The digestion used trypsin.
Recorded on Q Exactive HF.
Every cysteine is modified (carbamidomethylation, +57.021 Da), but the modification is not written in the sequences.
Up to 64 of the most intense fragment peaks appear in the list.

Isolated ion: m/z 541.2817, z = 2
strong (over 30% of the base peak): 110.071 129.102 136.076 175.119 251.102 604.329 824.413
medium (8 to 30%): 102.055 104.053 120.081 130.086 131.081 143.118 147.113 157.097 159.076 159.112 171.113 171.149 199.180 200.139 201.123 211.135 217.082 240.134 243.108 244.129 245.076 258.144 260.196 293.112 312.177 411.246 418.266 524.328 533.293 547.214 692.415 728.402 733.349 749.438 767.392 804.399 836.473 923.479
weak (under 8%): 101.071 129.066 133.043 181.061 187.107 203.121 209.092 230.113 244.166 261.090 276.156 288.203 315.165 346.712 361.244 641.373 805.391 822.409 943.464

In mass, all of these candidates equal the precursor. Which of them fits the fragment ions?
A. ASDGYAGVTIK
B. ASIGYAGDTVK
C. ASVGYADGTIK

Option C, ASVGYADGTIK. Per candidate, the matched b and y ions number 5 for A, 3 for B and 12 for C.

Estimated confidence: high
Peaks accounted for: 147.113 y1+; 260.196 y2+; 361.244 y3+; 418.266 y4+; 533.293 y5+; 604.329 y6+; 767.392 y7+; 824.413 y8+; 923.479 y9+; 159.076 b2+; 258.144 b3+; 315.165 b4+; 129.102 y1-H2O+; 130.086 y1-NH3+; 240.134 b3-H2O+; 131.081 a2+; 244.129 SVG internal; 136.076 imm. Y